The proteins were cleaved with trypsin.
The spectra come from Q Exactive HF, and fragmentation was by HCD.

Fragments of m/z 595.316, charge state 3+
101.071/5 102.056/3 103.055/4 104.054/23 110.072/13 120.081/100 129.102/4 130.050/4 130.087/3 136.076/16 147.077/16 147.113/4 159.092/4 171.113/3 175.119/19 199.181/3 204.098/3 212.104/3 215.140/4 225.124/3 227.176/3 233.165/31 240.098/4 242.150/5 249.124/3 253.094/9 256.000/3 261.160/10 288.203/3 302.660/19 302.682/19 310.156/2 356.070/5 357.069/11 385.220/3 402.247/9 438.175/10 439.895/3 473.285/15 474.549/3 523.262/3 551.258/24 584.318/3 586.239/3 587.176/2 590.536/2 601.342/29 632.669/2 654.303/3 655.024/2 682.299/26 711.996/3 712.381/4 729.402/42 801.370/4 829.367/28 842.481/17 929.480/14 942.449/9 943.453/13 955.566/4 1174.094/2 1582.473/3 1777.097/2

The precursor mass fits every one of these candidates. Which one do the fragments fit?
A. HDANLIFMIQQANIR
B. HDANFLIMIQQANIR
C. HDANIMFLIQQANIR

Select C (HDANIMFLIQQANIR). Matching b and y ions: 11 for A, 10 for B and 14 for C.

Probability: 99%
Explained peaks:
175.12  y1
288.20  y2
402.25  y3
473.29  y4
601.34  y5
729.40  y6
842.48  y7
955.57  y8
253.09  b2
438.18  b4
551.26  b5
682.30  b6
829.37  b7
942.45  b8
385.22  y3-NH3
584.32  y5-NH3
712.38  y6-NH3
523.26  a5
654.30  a6
801.37  a7
199.18  internal LI-CO
227.18  internal LI
233.17  internal FL-CO
242.15  internal IQ
261.16  internal FL
101.07  immonium Q
104.05  immonium M
110.07  immonium H
120.08  immonium F